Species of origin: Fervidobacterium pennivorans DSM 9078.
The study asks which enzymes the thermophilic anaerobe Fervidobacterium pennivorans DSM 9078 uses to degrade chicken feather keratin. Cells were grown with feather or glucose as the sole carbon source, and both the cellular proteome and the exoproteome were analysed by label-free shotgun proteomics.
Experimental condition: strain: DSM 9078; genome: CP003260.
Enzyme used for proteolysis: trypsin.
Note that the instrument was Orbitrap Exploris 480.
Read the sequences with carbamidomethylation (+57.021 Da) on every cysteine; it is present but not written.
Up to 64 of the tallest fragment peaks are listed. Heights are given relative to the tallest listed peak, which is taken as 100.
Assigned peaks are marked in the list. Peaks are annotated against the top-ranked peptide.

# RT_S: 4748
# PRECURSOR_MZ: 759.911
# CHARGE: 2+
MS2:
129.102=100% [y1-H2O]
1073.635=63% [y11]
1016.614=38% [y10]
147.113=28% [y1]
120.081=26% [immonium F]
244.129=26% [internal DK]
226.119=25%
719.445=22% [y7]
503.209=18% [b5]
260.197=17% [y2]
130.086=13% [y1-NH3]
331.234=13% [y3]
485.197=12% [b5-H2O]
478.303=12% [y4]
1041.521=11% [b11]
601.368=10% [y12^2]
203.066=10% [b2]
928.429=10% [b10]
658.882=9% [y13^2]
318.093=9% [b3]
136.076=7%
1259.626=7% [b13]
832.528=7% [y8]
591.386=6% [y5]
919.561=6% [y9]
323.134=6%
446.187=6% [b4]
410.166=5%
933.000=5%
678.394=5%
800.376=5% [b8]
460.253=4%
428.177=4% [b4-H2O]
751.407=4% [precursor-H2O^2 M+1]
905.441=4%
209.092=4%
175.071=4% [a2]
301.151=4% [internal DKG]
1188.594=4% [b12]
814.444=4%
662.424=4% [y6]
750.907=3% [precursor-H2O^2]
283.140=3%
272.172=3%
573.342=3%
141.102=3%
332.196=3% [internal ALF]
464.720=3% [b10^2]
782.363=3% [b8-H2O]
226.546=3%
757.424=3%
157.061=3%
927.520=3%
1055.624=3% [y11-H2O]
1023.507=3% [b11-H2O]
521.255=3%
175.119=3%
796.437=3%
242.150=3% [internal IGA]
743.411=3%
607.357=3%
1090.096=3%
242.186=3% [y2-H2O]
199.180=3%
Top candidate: SDDKGPSIGALFALK, near certain, 99%
Mods: none; Elemental formula: C68H111N17O22; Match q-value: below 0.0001; Protein match: Dipeptidase, putative (Ferpe_1227, H9UCS2); Specificity: one end was not made by the enzyme; Residues the ladder does not order: S1-D2